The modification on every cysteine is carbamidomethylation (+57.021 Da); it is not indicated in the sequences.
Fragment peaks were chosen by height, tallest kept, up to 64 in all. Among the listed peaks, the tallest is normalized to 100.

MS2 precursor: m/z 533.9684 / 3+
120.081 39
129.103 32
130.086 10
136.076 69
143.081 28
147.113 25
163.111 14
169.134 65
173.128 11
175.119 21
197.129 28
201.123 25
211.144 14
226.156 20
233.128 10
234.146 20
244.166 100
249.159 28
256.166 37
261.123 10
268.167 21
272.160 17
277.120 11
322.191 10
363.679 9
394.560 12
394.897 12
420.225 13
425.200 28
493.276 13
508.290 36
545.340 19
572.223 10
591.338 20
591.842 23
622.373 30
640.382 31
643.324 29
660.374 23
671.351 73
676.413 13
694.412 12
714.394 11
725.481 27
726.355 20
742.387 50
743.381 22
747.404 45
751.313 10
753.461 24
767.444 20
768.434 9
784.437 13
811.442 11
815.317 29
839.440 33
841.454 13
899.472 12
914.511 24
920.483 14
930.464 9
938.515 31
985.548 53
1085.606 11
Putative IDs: {"AALYPVAFSSHLVPK": "confident, 99%"}
Elemental formula: C77H118N18O19
Precursor mass error: +0.8 ppm
Explained intensity: 35%
Cleavages seen: 9 of 14
From protein: MMS19 nucleotide excision repair protein homolog (MMS19, Q96T76)
Taxon: Homo sapiens
Order taken from the database: P5-V6, S10-V13
Peak labels:
120.081 39 immonium F
129.103 32 y(1)-H2O+
130.086 10 y(1)-NH3+
136.076 69 immonium Y
143.081 28 b(2)+
147.113 25 y(1)+
163.111 14 ?
169.134 65 ?
173.128 11 ?
175.119 21 ?
197.129 28 ?
201.123 25 ?
211.144 14 ?
226.156 20 y(2)-H2O+
233.128 10 ?
234.146 20 ?
244.166 100 y(2)+
249.159 28 ?
256.166 37 b(3)+
261.123 10 ?
268.167 21 int PVA
272.160 17 ?
277.120 11 ?
322.191 10 ?
363.679 9 ?
394.560 12 ?
394.897 12 ?
420.225 13 ?
425.200 28 ?
493.276 13 y(9)++
508.290 36 ?
545.340 19 ?
572.223 10 ?
591.338 20 y(11)++
591.842 23 y(11)++ 13C
622.373 30 ?
640.382 31 ?
643.324 29 ?
660.374 23 ?
671.351 73 ?
676.413 13 ?
694.412 12 ?
714.394 11 ?
725.481 27 ?
726.355 20 ?
742.387 50 ?
743.381 22 ?
747.404 45 ?
751.313 10 ?
753.461 24 ?
767.444 20 y(7)+
768.434 9 ?
784.437 13 ?
811.442 11 ?
815.317 29 ?
839.440 33 ?
841.454 13 ?
899.472 12 ?
914.511 24 y(8)+
920.483 14 b(9)+
930.464 9 ?
938.515 31 ?
985.548 53 y(9)+
1085.606 11 ?

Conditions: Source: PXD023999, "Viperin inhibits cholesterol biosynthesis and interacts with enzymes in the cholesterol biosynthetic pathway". The material is from Homo sapiens. Recorded for this sample: strain: HEK293T; material: cells; genotype: 3x-FLAG-viperin overexpression; treatment: anti-FLAG pull-down; extract: anti-FLAG immunoprecipitation. Enzyme used for proteolysis: trypsin. Spectra from Orbitrap Fusion, fragmentation method HCD.